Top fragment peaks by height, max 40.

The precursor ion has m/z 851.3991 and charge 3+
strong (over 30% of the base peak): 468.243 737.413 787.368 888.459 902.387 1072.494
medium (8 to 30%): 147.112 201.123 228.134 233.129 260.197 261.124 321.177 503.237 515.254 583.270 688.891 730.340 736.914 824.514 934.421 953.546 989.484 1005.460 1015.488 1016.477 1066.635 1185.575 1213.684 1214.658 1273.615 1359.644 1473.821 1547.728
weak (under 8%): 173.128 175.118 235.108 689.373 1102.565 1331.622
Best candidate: ISFNAGETNASTSSLGIDGFDFSSK 0.99
Molecular formula: C110H166N28O42; Matched intensity: 54%; Source protein: Flagellin (fliC2, Q6H8R6); Taxon: Bdellovibrio bacteriovorus; Neutral mass: 2551.175 Da; Stretches of unproven order: I1-S2, F3-N9, S11-T12, G16-I17
Marked peaks: 147.112 = y1 | 321.177 = y3 | 468.243 = y4 | 583.270 = y5 | 730.340 = y6 | 787.368 = y7 | 902.387 = y8 | 1072.494 = y10 | 1185.575 = y11 | 1359.644 = y13 | 1547.728 = y15 | 201.123 = b2 | 934.421 = b9 | 1005.460 = b10 | 515.254 = b5-H2O | 173.128 = a2 | 235.108 = int. SF

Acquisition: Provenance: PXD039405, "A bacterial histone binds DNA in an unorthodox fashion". Sample details: organism: Bdellovibrio bacteriovorus; material: cells; extract: whole cell extract; method: Q Exactive, HCD, 120 min gradient. Protein digestion was performed with trypsin. The method of fragmentation was HCD.